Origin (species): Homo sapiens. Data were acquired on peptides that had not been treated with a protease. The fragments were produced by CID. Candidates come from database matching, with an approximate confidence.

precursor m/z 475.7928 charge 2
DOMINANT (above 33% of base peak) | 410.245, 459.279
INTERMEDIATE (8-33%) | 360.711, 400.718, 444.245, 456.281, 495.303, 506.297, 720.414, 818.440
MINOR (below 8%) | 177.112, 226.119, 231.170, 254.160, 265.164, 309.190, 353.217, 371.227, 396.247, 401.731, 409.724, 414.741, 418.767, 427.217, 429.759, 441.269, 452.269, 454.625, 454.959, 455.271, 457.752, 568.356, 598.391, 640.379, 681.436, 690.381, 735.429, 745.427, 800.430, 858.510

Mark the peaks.
231.170 is y2; 456.281 is y4; 254.160 is b2; 495.303 is b4; 720.414 is b6; 360.711 is b6++; 410.245 is b7++; 401.731 is b7-NH3++

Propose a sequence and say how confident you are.
RPQLPQVL
Certainty: fairly confident, 90%
Probably mixed in: LPPPTPSQI, 2+, precursor 475.27. Ions: 444.245 is y4; 506.297 is b5; 690.381 is b7; 818.440 is b8